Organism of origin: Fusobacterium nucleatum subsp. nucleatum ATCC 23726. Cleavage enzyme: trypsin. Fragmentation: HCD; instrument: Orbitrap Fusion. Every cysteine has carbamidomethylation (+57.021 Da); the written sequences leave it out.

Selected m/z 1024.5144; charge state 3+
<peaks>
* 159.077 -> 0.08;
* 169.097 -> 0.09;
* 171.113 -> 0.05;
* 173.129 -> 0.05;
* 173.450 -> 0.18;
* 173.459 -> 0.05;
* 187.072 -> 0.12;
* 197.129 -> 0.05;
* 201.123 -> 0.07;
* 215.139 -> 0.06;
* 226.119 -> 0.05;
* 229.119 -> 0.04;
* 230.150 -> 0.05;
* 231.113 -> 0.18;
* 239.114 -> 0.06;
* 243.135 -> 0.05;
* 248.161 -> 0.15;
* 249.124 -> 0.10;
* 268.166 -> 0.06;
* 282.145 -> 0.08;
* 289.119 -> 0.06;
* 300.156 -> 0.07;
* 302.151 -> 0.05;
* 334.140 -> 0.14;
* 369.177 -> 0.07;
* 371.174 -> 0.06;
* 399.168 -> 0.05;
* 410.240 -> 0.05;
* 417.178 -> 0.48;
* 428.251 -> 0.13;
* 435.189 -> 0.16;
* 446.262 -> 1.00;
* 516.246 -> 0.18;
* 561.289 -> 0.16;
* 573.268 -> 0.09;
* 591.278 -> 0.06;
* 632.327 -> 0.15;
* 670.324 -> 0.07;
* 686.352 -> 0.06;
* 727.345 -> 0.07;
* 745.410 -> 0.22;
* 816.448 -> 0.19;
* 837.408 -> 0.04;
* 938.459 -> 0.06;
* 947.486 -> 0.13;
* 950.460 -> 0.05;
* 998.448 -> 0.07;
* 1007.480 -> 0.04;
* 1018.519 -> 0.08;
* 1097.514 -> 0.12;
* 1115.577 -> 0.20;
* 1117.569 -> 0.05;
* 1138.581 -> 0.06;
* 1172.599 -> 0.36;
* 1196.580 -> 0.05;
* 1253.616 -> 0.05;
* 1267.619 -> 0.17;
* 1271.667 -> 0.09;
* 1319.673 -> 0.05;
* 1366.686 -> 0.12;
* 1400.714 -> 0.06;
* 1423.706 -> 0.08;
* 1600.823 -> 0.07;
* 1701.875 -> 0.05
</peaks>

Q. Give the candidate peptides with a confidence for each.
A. DAFTVGIVDDVTHTSLEVGPAMALADPTTK
Certainty: 0.99
Runners-up: none in contention

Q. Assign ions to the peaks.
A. 248.161 is y2+, 446.262 is y4+, 561.289 is y5+, 632.327 is y6+, 745.410 is y7+, 816.448 is y8+, 947.486 is y9+, 1018.519 is y10+, 1115.577 is y11+, 1172.599 is y12+, 1271.667 is y13+, 1400.714 is y14+, 1600.823 is y16+, 1701.875 is y17+, 187.072 is b2+, 334.140 is b3+, 435.189 is b4+, 591.278 is b6+, 230.150 is y2-H2O+, 428.251 is y4-H2O+, 417.178 is b4-H2O+, 516.246 is b5-H2O+, 573.268 is b6-H2O+, 686.352 is b7-H2O+, 159.077 is a2+, 169.097 is int. PA, 171.113 is int. GI, 173.129 is int. TV-CO, 201.123 is int. TV, 215.139 is int. LE-CO, 226.119 is int. GPA, 229.119 is int. EV, 231.113 is int. FT-H2O, 239.114 is int. TH, 243.135 is int. LE, 249.124 is int. FT, 300.156 is int. LAD, 371.174 is int. PAMA

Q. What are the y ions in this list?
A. y2, y4, y5, y6, y7, y8, y9, y10, y11, y12, y13, y14, y16 and y17.